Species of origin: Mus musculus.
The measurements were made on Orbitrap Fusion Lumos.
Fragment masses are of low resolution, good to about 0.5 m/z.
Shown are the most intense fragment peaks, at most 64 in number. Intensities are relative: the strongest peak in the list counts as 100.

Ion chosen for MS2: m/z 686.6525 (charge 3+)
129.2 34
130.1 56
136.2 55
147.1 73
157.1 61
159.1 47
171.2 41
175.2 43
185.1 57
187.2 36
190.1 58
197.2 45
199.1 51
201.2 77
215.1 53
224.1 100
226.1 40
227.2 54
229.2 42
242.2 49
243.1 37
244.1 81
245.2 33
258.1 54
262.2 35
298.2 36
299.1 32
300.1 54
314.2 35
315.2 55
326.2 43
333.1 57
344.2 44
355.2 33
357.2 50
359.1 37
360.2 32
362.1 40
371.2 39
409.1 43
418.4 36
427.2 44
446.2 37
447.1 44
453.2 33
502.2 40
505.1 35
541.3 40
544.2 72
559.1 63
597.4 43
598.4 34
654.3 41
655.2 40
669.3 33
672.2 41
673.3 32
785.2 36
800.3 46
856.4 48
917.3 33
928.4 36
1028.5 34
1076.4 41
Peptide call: unknown
Observed mass: 2056.936 Da